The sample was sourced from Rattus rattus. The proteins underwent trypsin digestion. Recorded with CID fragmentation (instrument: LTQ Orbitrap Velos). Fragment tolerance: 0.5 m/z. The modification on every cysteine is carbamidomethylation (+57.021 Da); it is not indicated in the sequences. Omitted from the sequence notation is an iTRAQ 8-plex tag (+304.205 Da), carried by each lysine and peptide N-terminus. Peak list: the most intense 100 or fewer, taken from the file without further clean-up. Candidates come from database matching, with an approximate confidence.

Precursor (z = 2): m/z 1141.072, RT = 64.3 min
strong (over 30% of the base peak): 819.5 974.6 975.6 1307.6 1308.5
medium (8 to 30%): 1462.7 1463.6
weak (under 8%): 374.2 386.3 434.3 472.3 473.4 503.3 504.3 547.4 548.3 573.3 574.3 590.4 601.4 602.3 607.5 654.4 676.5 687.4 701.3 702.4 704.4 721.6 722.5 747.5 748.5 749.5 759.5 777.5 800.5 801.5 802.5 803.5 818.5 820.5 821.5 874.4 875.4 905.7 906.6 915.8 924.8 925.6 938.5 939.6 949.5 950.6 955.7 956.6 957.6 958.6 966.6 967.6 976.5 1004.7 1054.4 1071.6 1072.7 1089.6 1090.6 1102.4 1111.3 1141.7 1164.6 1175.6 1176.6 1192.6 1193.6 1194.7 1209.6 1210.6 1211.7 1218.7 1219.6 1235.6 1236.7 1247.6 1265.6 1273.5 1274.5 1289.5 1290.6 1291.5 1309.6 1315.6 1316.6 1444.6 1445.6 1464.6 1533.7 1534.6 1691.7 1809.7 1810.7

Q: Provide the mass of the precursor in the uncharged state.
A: Using (m/z − 1.00728) × 2, the mass is 2280.129 Da.

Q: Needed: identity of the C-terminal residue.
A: Residue: arginine (R).

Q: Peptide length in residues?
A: Number of residues: 16.

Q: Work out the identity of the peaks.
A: 472.3 y(4)+ | 473.4 y(4)+ isotope | 748.5 y(6)+ | 749.5 y(6)+ isotope | 802.5 b(4)-NH3+ | 803.5 b(4)-NH3+ isotope | 819.5 b(4)+ | 820.5 b(4)+ isotope | 905.7 b(12)++ | 957.6 y(8)-NH3+ | 958.6 y(8)-NH3+ isotope | 966.6 b(5)+ | 967.6 b(5)+ isotope | 974.6 y(8)+ | 975.6 y(8)+ isotope | 1089.6 y(9)+ | 1090.6 y(9)+ isotope | 1192.6 b(7)+ | 1193.6 b(7)+ isotope | 1289.5 b(8)-H2O+ | 1290.6 b(8)-NH3+ | 1291.5 b(8)-NH3+ isotope | 1307.6 b(8)+ | 1308.5 b(8)+ isotope | 1315.6 y(11)+ | 1316.6 y(11)+ isotope | 1462.7 y(12)+ | 1463.6 y(12)+ isotope

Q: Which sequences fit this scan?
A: ERNDFPEDPEFEVVVR
Confidence: very high
Close rivals: nothing close